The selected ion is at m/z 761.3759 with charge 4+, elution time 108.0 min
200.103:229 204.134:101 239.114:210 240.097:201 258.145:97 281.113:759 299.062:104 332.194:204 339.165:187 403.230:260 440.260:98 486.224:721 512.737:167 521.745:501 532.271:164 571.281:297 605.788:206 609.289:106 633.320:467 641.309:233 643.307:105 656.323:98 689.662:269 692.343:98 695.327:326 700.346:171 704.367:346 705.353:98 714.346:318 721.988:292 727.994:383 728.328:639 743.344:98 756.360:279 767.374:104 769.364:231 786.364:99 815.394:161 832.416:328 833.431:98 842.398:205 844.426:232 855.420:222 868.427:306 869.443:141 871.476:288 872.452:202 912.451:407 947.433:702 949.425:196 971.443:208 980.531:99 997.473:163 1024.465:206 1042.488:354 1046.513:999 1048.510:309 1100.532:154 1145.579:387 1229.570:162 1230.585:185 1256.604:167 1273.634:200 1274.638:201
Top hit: QQVEGTAQEAVSAAGAAAQQVVDQATEAGQK picked at isotope +1
ID confidence: 90%
Modifications: none; Intensity explained: 43%; Taxon: Homo sapiens; Precursor neutral mass: 3041.474 Da (M+1 peak); Residues whose order the peaks leave open: Q1-T6, V11-Q19, G29-K31
Assigned peaks:
int(AQ) 200.103
b2-H2O 239.114
b2-NH3 240.097
y2-NH3 258.145
y3 332.194
b3-NH3 339.165
y4 403.230
y5 532.271
y6 633.320
b6 643.307
y13-H2O(2+) 692.343
y7 704.367
b7 714.346
y8-NH3 815.394
y8 832.416
b8 842.398
y9 947.433
b9 971.443
b10-H2O 1024.465
b10 1042.488
y10 1046.513
y23(2+) 1100.532
y11 1145.579
y12-NH3 1256.604
y12 1273.634
y12 13C 1274.638

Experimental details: The material is from Homo sapiens. Digestion protease: trypsin. Dissociation method: HCD.